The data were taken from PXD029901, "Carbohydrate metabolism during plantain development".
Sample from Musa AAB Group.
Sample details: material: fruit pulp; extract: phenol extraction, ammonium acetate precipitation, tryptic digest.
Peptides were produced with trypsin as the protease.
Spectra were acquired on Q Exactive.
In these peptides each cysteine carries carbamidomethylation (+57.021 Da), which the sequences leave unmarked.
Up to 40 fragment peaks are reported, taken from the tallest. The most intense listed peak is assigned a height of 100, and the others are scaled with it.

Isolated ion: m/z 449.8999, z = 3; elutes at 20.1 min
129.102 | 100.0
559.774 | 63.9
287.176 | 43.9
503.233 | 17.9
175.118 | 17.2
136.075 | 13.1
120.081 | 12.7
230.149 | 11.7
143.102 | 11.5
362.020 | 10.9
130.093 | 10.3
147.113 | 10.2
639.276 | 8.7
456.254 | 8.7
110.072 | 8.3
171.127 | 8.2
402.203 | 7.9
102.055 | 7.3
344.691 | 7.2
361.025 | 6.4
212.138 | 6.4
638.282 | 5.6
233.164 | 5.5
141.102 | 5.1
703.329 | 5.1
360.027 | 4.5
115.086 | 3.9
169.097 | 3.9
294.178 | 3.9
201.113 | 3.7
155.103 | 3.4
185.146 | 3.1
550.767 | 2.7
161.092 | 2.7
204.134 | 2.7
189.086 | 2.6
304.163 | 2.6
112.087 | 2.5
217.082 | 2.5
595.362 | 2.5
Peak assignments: 559.774 -> y9++, 287.176 -> y4++, 503.233 -> y8++, 175.118 -> y1, 230.149 -> b2, 402.203 -> y6++, 102.055 -> imm. E, 344.691 -> y5++, 212.138 -> b2-H2O, 550.767 -> y9-H2O++, 304.163 -> y2, 112.087 -> imm. R-NH3
Best hit: TKLSDDDLRER - 0.99
PTMs: none | Monoisotopic mass: 1346.6790 Da | Share of listed intensity explained: 41% | Neutral mass: 1346.678 Da